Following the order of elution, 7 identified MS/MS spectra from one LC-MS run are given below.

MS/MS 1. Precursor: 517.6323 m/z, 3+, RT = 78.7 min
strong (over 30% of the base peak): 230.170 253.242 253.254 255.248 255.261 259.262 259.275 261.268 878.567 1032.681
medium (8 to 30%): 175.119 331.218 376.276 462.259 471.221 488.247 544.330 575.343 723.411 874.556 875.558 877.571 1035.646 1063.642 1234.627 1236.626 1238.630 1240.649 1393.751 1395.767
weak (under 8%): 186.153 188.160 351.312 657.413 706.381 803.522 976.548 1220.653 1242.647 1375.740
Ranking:
1. [TMT6plex]-VWQYVALMRR: highly likely, 90%
Backbone bonds with an ion: 4 of 9 | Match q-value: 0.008
Labelled peaks:
  175.119 y1
  331.218 y2
  462.259 y3
  575.343 y4
  976.548 b6
  1220.653 b8
  230.170 tag ion

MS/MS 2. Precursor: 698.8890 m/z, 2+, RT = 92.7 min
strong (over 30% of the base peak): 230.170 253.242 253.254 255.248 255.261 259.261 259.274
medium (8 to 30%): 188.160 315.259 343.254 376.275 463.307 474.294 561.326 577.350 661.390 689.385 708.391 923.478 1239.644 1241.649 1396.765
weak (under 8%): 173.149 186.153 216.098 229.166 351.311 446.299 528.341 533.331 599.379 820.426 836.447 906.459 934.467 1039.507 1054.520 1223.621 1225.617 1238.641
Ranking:
1. [TMT6plex]-LMSQMNSK[TMT6plex]: almost certain, 99%
Backbone bonds with an ion: 7 of 7 | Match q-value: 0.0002
Labelled peaks:
  376.275 y1
  463.307 y2
  577.350 y3
  708.391 y4
  836.447 y5
  923.478 y6
  1054.520 y7
  343.254 b1
  474.294 b2
  561.326 b3
  689.385 b4
  820.426 b5
  934.467 b6
  906.459 y6-NH3
  315.259 a1
  446.299 a2
  533.331 a3
  661.390 a4
  1396.765 precursor
  230.170 tag ion

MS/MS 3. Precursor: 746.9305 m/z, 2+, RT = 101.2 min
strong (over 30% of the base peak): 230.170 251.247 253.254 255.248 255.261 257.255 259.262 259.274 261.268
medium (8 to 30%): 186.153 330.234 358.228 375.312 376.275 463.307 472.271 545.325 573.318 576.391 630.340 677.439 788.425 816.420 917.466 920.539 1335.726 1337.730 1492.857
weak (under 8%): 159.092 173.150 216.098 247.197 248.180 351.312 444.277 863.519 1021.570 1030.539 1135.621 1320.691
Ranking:
1. [TMT6plex]-QNTGWTLSK[TMT6plex]: almost certain, 99%
Backbone bonds with an ion: 8 of 8 | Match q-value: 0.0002
Labelled peaks:
  376.275 y1
  463.307 y2
  576.391 y3
  677.439 y4
  863.519 y5
  920.539 y6
  1135.621 y8
  358.228 b1
  472.271 b2
  573.318 b3
  630.340 b4
  816.420 b5
  917.466 b6
  330.234 a1
  444.277 a2
  545.325 a3
  788.425 a5
  1492.857 precursor
  159.092 imm(W)
  230.170 tag ion

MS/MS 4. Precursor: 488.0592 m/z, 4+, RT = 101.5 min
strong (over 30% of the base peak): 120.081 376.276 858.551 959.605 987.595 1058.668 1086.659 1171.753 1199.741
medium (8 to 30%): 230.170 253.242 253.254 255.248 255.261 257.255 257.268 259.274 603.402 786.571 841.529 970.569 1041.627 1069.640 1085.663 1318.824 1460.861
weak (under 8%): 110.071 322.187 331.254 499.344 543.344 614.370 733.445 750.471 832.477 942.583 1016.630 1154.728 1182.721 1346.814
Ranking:
1. [TMT6plex]-RK[TMT6plex]DEVLFNIK[TMT6plex]: almost certain, 99%
Backbone bonds with an ion: 7 of 9 | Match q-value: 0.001
Labelled peaks:
  376.276 y1
  603.402 y3
  750.471 y4
  858.551 b3
  987.595 b4
  1086.659 b5
  1199.741 b6
  1346.814 b7
  1460.861 b8
  733.445 y4-NH3
  841.529 b3-NH3
  970.569 b4-NH3
  1069.640 b5-NH3
  1182.721 b6-NH3
  959.605 a4
  1058.668 a5
  1171.753 a6
  1318.824 a7
  120.081 imm(F)
  230.170 tag ion

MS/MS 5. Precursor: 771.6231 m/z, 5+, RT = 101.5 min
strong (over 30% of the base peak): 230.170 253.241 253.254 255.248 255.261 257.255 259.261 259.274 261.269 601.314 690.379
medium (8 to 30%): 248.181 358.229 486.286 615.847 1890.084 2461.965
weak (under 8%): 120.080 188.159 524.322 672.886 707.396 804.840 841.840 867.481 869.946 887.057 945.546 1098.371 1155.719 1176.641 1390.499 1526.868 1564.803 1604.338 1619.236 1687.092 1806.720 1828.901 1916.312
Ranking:
1. [TMT6plex]-QQNGK[TMT6plex]SQIC[Carbamidomethyl]FSVEPVK[TMT6plex]EC[Carbamidomethyl]K[TMT6plex]PGC[Carbamidomethyl]K[TMT6plex]: highly likely, 90%
Backbone bonds with an ion: 6 of 22 | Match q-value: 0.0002
Labelled peaks:
  690.379 y4
  524.322 y5++
  1890.084 y10
  945.546 y10++
  1176.641 y14++
  358.229 b1
  486.286 b2
  120.080 imm(F)
  230.170 tag ion

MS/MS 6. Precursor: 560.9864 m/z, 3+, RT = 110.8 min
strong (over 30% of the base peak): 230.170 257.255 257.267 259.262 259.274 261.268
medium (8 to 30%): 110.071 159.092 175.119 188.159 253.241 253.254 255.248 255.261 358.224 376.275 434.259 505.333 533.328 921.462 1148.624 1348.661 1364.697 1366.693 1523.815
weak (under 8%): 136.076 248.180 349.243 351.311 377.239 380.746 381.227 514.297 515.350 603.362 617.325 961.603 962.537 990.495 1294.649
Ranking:
1. [TMT6plex]-FGVWSDEVK[TMT6plex]R: almost certain, 99%
Backbone bonds with an ion: 6 of 9 | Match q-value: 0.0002
Labelled peaks:
  175.119 y1
  380.746 y4++
  962.537 y6
  1148.624 y7
  377.239 b1
  434.259 b2
  533.328 b3
  921.462 b6
  515.350 y2-NH3
  349.243 a1
  505.333 a3
  159.092 imm(W)
  230.170 tag ion

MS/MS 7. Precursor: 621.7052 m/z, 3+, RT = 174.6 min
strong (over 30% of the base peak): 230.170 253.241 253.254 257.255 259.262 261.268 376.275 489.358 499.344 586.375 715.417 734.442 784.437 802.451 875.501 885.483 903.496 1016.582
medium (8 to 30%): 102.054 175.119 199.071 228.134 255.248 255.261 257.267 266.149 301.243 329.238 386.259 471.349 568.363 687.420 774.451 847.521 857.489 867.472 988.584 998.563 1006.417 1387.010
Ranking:
1. [TMT6plex]-VGLSESTLLNMLK[TMT6plex]: almost certain, 99%
Backbone bonds with an ion: 11 of 12 | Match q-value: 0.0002
Labelled peaks:
  376.275 y1
  489.358 y2
  734.442 y4
  847.521 y5
  329.238 b1
  386.259 b2
  499.344 b3
  586.375 b4
  715.417 b5
  802.451 b6
  903.496 b7
  1016.582 b8
  568.363 b4-H2O
  784.437 b6-H2O
  885.483 b7-H2O
  998.563 b8-H2O
  301.243 a1
  471.349 a3
  687.420 a5
  774.451 a6
  875.501 a7
  988.584 a8
  228.134 internal LN
  102.054 imm(E)
  230.170 tag ion

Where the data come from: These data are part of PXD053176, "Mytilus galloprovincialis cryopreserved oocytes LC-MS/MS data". Sample origin: Mytilus galloprovincialis. The protease used was trypsin. Measurements were performed with LTQ Orbitrap Elite as the instrument.